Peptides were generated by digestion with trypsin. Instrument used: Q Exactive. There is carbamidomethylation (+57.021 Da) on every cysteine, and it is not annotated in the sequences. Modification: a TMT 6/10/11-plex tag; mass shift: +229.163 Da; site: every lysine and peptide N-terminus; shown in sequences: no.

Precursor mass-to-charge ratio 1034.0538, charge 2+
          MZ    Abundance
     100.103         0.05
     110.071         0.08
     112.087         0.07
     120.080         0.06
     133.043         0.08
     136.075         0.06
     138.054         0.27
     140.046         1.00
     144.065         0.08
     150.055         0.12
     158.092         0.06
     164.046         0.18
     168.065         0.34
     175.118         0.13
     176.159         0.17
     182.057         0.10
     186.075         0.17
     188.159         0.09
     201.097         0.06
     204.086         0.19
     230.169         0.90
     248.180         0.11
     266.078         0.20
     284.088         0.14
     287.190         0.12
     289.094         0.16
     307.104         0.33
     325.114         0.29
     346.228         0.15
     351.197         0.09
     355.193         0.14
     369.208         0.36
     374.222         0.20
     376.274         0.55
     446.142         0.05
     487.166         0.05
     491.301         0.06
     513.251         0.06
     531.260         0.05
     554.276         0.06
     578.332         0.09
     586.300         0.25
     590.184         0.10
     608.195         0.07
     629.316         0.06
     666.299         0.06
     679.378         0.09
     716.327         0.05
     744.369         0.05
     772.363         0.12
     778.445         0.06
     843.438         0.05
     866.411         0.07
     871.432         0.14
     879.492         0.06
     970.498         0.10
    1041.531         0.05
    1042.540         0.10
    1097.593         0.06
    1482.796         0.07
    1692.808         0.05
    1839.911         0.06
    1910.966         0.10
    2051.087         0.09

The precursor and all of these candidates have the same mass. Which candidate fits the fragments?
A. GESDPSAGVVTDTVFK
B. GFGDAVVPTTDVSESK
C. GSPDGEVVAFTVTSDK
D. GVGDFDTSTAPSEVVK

GSPDGEVVAFTVTSDK, candidate C.

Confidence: firm
Ion assignments: 120.080 is immonium F, 230.169 is cleaved tag, 287.190 is b1, 346.228 is a2, 374.222 is b2, 376.274 is y1, 491.301 is y2, 578.332 is y3, 586.300 is b4, 679.378 is y4, 744.369 is a6, 772.363 is b6, 778.445 is y5, 843.438 is a7, 871.432 is b7, 879.492 is y6, 970.498 is b8, 1041.531 is b9, 1097.593 is y8